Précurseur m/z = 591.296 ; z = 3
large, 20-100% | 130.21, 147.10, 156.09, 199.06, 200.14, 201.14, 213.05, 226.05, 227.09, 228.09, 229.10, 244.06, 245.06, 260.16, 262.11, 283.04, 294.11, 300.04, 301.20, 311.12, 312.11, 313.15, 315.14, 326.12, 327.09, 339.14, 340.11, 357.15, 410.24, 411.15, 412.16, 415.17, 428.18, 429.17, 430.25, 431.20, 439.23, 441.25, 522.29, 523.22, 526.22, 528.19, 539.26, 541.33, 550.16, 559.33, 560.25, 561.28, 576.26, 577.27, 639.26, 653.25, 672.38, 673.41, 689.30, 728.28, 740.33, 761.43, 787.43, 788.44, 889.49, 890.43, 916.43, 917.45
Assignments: 559.33: y5, 244.06: b2, 787.43: y7, 430.25: y4, 916.43: y8, 339.14: b3-H2O, 147.10: y1, 357.15: b3, 672.38: y6, 428.18: b4, 917.45: y8 13C, 226.05: b2-H2O, 260.16: y2, 560.25: y5 13C, 728.28: b7, 653.25: b6-H2O, 539.26: b5-NH3
Hits:
1. ENIAQDGQEDLEGLIK (99%)
Mods: none
Explained intensity: 34%
Cleavages seen: 11 of 15
Protein: RNAse R (Tery_1511, Q115M8)

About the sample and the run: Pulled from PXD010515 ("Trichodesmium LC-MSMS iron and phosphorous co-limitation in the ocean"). Organism(s): Trichodesmium erythraeum IMS101. Recorded for this sample: strain: IMS101. The peptides come from proteins digested with trypsin. The data come from Orbitrap Fusion. Fragment tolerance: 0.5 m/z.